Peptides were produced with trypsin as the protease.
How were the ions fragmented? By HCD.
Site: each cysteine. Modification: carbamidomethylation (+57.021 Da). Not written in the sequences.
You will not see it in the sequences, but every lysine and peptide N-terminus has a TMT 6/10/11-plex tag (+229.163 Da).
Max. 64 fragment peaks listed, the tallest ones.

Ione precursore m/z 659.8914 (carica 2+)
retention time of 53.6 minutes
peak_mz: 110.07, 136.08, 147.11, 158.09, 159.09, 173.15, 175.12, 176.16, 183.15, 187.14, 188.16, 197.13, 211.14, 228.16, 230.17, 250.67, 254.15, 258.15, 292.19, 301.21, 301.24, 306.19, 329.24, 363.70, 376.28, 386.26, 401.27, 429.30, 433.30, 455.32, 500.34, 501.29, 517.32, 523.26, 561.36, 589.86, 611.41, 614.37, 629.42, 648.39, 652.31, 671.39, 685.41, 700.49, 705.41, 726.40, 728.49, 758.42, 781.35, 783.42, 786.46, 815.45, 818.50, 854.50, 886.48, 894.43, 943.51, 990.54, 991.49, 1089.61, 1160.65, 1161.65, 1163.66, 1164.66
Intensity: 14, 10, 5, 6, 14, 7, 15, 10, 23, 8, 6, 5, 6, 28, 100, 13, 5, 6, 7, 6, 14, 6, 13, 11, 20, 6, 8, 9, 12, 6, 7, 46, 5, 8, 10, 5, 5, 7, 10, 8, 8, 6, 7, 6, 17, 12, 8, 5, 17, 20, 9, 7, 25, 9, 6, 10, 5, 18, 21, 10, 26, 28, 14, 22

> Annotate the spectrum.
y1+ 376.28
y2+ 433.30
y4+ 561.36
y5+ 648.39
y6+ 705.41
y7+ 818.50
y9+ 990.54
b1+ 329.24
b2+ 386.26
b3+ 501.29
b4+ 614.37
b5+ 671.39
b6+ 758.42
b7+ 815.45
b8+ 886.48
b9+ 943.51
a1+ 301.24
internal LGS 258.15
whole tag 230.17

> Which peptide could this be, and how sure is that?
VGDLGSGAGK, 0.99